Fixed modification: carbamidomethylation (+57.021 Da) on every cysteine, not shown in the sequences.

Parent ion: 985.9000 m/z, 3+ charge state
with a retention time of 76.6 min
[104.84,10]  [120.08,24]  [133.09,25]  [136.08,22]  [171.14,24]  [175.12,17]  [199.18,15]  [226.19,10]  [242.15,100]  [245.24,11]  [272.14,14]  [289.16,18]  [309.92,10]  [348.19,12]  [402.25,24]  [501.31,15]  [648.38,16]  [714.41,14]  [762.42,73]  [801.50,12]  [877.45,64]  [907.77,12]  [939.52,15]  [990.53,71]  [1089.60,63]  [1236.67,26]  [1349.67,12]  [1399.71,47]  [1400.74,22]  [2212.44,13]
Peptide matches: {"AGLLMSALTVFILILYFVIDNFVINR": "90%"}
Modified residues: none
Matched intensity: 77%
Cleavages seen: 12 of 25
Protein: Plasma membrane calcium-transporting ATPase 4 (ATP2B4, P23634)
Taxon: Homo sapiens
Observed mass: 2954.678 Da
Residues the ladder does not order: A1-L3, L4-L15
Peak identities:
immonium F: 120.08
immonium Y: 136.08
y1: 175.12
b3: 242.15
y2-NH3: 272.14
y2: 289.16
int. TVF: 348.19
y3: 402.25
y4: 501.31
y5: 648.38
y6: 762.42
y7: 877.45
b10-H2O: 939.52
y8: 990.53
y9: 1089.60
y10: 1236.67
y11: 1399.71

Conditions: Material from Homo sapiens was analysed. Recorded for this sample: material: ejaculated spermatozoa. Protease: trypsin. Which fragmentation method? HCD.